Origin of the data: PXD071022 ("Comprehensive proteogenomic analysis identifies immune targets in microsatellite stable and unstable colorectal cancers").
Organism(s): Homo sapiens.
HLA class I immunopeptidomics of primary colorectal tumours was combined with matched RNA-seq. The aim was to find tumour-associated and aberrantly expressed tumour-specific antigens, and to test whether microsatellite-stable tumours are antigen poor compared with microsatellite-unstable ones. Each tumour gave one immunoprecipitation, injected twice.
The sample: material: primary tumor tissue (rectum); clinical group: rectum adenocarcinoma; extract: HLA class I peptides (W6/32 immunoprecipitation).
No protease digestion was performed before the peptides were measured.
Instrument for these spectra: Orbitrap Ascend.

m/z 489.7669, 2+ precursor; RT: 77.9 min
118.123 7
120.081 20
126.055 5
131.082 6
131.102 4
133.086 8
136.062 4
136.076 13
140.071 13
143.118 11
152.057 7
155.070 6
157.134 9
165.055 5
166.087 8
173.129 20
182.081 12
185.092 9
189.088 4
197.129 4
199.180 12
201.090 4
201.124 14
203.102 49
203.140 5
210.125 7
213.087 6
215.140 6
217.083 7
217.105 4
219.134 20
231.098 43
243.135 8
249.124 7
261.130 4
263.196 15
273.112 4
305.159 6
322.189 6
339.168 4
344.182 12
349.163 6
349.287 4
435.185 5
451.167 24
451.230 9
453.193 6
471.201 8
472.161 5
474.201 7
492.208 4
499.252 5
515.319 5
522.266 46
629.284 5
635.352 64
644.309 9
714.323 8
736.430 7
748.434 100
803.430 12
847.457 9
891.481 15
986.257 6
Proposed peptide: TELLAERF [0.99]
Molecular formula: C44H71N11O14
Intensity explained: 49%
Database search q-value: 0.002
Source protein: Nonsense-mediated mRNA decay factor SMG5 (SMG5, Q9UPR3)
Organism: Homo sapiens
Precursor neutral mass: 977.519 Da
Order taken from the database: T1-E2
Interpreted peaks:
  120.081 imm F
  166.087 y1
  203.102 a2
  213.087 b2-H2O
  215.140 int EL-CO
  231.098 b2
  243.135 int EL
  305.159 y2-NH3
  322.189 y2
  344.182 b3
  451.230 y3
  522.266 y4
  635.352 y5
  748.434 y6